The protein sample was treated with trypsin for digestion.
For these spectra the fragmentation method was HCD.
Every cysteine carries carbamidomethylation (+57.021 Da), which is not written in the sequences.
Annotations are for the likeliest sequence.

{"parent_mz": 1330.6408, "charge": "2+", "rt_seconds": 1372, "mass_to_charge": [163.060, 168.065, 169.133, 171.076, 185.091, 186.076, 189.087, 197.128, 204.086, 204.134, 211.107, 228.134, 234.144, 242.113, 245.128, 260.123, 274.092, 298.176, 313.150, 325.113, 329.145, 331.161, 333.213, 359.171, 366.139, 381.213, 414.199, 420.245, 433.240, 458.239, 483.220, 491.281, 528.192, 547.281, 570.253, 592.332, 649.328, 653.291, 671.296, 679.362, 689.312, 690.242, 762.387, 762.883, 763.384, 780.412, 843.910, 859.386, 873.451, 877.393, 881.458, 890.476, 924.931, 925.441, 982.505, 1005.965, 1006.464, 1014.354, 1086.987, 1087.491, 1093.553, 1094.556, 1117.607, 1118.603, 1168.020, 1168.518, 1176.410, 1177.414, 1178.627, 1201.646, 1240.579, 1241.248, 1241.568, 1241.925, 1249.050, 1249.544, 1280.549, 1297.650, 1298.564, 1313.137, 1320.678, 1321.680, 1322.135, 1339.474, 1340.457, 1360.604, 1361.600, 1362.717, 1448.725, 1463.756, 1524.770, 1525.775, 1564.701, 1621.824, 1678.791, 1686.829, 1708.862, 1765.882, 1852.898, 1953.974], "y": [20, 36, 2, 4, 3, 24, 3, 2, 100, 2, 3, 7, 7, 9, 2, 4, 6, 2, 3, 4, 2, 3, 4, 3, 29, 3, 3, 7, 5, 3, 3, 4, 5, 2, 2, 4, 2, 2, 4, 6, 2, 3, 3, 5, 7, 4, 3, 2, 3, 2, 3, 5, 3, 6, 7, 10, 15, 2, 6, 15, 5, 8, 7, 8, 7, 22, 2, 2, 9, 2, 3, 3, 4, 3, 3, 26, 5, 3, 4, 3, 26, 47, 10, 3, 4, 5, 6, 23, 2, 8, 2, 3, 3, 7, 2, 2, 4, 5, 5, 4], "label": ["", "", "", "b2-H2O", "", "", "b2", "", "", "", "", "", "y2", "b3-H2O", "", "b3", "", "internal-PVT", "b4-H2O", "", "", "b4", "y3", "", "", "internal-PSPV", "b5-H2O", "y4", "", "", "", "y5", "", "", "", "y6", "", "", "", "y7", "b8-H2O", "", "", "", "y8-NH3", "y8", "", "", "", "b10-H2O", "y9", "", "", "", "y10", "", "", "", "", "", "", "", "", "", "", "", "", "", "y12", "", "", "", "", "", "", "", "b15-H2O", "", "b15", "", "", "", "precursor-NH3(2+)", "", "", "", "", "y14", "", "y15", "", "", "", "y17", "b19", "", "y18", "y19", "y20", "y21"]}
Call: TSAATSSTTSGSGTTPSPVTTTSTASVSK
Match confidence: 99%
Molecular formula: C106H182N30O49; Monoisotopic mass: 2659.2672 Da; Precursor mass error: -0.1 ppm; Share of listed intensity explained: 23%; Cleavages seen: 20 of 28